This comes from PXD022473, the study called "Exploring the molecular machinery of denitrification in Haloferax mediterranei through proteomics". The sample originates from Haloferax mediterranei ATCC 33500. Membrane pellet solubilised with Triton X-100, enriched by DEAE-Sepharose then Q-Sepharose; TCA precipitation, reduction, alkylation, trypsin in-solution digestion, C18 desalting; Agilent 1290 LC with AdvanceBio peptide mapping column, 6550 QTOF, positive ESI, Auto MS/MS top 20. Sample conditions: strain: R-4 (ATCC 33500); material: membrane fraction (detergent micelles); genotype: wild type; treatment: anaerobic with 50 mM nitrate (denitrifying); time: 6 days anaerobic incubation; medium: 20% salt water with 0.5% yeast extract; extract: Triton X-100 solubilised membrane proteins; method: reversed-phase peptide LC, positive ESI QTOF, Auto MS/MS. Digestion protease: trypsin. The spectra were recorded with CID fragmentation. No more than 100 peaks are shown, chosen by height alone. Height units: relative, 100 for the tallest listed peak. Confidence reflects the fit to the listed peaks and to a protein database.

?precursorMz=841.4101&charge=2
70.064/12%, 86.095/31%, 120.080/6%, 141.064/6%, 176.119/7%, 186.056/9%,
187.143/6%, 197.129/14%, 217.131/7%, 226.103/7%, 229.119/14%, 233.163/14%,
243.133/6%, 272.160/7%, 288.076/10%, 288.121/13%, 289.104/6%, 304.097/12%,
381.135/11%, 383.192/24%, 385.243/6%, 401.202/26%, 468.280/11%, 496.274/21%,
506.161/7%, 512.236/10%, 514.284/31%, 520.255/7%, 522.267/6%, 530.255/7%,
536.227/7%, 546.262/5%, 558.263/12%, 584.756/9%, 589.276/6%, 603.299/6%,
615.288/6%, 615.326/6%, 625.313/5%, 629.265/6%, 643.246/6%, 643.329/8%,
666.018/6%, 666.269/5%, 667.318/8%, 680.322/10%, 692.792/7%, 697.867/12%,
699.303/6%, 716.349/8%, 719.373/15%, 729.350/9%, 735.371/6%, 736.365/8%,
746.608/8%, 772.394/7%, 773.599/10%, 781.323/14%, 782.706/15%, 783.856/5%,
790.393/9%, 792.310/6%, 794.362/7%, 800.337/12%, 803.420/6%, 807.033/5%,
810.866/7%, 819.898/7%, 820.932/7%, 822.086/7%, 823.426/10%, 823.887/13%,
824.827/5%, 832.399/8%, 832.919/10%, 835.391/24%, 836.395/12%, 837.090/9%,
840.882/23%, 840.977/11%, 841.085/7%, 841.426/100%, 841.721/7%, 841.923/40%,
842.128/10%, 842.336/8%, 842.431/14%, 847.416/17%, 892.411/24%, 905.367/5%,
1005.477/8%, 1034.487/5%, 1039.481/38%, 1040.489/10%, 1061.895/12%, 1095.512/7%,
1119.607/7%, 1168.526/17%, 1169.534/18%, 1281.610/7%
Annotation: y4 (522.267), y7 +PES (835.391), y8 +G (892.411), y9 +F (1039.481), y10 +E (1168.526), y11 +I (1281.610), b3 +EGT (288.121), b4 +L (401.202), b5 +I (514.284), b6 +E (643.329), b7 +F (790.393), b8 +G (847.416), b4-H2O (383.192), b5-H2O (496.274), b6-H2O (625.313), b7-H2O (772.394), prec-H2O++ (832.399), int(GTL) (272.160), int(GTLI) (385.243), immonium P (70.064), immonium L/I (86.095), immonium F (120.080), y7 isotope (836.395), y9 isotope (1040.489), y10 isotope (1169.534)
Candidates:
  EGTLIEFGPESPSYR (prob. 0.99)
Intensity explained: 33%; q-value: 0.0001; Observed mass: 1680.806 Da